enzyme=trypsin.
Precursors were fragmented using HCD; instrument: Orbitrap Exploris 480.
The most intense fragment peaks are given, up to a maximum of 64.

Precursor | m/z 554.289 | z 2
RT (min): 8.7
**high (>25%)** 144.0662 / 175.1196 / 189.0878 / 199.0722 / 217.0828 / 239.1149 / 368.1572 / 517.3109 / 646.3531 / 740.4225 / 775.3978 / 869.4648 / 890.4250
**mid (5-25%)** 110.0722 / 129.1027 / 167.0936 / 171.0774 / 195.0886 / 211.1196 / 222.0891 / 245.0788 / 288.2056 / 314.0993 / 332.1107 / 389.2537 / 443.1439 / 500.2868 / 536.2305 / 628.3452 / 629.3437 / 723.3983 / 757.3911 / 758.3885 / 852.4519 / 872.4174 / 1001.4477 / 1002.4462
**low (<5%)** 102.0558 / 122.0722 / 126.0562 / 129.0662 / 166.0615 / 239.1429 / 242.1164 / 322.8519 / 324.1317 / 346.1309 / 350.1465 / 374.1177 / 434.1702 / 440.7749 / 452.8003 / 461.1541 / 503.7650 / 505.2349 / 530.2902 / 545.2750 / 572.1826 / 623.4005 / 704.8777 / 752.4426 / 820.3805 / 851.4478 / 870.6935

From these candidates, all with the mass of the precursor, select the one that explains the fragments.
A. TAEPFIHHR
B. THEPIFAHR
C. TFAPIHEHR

Answer B: THEPIFAHR.

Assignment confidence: 99%
Explained peaks:
740.4225: y6
239.1149: b2
175.1196: y1
869.4648: y7
368.1572: b3
110.0722: immonium H
211.1196: a2
723.3983: y6-NH3
503.7650: y8²⁺
530.2902: y4
350.1465: b3-H2O
102.0558: immonium E
851.4478: y7-H2O